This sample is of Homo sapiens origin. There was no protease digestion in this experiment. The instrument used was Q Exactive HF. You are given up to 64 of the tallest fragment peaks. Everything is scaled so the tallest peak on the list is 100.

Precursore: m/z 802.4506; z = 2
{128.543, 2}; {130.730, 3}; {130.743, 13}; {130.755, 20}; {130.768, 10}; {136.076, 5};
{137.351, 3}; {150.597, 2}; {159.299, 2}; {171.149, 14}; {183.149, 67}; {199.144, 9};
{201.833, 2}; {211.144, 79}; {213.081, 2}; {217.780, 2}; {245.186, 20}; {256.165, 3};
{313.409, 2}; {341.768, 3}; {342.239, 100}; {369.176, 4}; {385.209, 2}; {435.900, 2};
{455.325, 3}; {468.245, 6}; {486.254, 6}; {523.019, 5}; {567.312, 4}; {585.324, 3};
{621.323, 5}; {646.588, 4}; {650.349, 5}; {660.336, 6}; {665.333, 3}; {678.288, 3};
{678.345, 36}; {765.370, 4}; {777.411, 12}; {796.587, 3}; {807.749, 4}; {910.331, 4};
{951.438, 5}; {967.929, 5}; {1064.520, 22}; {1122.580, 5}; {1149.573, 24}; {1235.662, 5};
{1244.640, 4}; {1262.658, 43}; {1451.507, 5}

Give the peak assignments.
[(245.186, "y(2)"), (342.239, "y(3)"), (455.325, "y(4)"), (199.144, "b(2)"), (256.165, "b(3)"), (385.209, "b(4)"), (486.254, "b(5)"), (585.324, "b(6)"), (1149.573, "b(11)"), (1262.658, "b(12)"), (468.245, "b(5)-H2O"), (567.312, "b(6)-H2O"), (1244.640, "b(12)-H2O"), (171.149, "a(2)"), (183.149, "internal IP-CO"), (211.144, "internal IP"), (136.076, "Imm-Y")]

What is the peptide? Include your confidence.
- VVGETVGKTDYIPLL (0.99)